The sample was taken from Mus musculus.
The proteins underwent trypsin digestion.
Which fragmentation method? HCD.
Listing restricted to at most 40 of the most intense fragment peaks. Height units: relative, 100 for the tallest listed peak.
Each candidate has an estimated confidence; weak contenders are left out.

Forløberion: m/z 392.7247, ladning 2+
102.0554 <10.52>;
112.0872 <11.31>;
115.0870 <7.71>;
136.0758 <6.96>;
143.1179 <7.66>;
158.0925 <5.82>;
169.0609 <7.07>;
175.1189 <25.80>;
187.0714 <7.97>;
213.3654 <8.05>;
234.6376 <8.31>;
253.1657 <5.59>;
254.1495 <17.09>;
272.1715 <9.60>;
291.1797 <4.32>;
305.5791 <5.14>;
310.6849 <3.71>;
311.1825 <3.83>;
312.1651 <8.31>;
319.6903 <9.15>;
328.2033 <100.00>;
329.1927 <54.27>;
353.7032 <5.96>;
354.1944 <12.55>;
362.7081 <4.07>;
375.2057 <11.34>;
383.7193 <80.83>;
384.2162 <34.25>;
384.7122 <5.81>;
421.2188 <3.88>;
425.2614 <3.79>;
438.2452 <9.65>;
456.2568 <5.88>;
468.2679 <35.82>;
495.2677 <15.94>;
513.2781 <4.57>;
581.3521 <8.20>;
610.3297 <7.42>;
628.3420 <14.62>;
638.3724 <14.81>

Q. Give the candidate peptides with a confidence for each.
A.
1. EGIRGPR, 0.99

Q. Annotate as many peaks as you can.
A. a1 = 102.0554; imm. R-17 = 112.0872; y1-17 = 158.0925; b2-18 = 169.0609; y1 = 175.1189; b2 = 187.0714; y4-17^2 = 234.6376; y2 = 272.1715; y5-17^2 = 291.1797; y3-18 = 311.1825; y3-17 = 312.1651; y6-17^2 = 319.6903; y6^2 = 328.2033; y3 = 329.1927; precursor-18^2 = 383.7193; precursor-18^2 13C = 384.2162; precursor-18^2 13C2 = 384.7122; b4-18 = 438.2452; b4 = 456.2568; y4-17 = 468.2679; b5-18 = 495.2677; b5 = 513.2781; y5-17 = 581.3521; b6 = 610.3297; y6-17 = 638.3724

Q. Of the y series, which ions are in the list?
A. y1, y2, y3 and y6.

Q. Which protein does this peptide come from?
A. Collagen alpha-2(I) chain (Col1a2, Q01149), residues 822 to 828.